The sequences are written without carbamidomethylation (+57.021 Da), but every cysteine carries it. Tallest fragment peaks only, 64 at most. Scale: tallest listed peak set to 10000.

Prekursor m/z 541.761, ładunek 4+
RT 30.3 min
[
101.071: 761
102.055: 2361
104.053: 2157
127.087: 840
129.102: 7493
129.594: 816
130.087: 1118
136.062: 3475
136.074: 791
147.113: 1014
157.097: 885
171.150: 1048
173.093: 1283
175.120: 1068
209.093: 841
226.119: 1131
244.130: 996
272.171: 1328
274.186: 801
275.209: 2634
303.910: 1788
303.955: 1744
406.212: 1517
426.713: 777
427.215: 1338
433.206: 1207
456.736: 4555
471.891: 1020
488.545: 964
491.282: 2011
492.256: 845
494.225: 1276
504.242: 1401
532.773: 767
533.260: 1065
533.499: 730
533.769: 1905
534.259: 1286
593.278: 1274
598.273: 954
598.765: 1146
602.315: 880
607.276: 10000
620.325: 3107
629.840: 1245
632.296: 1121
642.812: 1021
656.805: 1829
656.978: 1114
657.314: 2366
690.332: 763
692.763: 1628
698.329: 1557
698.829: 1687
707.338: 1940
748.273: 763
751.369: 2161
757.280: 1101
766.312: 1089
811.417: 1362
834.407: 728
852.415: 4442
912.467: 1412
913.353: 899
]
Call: DKEEQRPSNEVTMETDKK (confidence 0.90)
Elemental formula: C87H146N26O36S
Explained intensity: 54%
Backbone bonds with an ion: 8 of 17
Measured neutral mass: 2163.015 Da
Residues whose order the peaks leave open: D1-K2, E3-E10, T15-D16
Fragment annotation: y1 (147.113), y2 (275.209), y4 (491.282), y5 (620.325), y6 (751.369), y7 (852.415), y7²⁺ (426.713), b2 (244.130), b10²⁺ (607.276), b11²⁺ (656.805), b12²⁺ (707.338), b12³⁺ (471.891), y1-H2O (129.102), y1-NH3 (130.087), y2-NH3²⁺ (129.594), y5-H2O (602.315), y7-H2O (834.407), y11-H2O²⁺ (632.296), b2-H2O (226.119), b7-H2O²⁺ (433.206), b10-H2O²⁺ (598.273), b10-NH3²⁺ (598.765), b12-H2O²⁺ (698.329), b12-NH3²⁺ (698.829), imm. Q (101.071), imm. E (102.055), imm. M (104.053)

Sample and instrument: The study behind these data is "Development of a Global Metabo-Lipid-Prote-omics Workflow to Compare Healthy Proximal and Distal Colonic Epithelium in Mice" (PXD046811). This one is from Mus musculus. Sample conditions: genotype: wild type; health: healthy. The digesting enzyme was trypsin. The mass spectrometer used was Q Exactive HF-X, with HCD as the fragmentation method.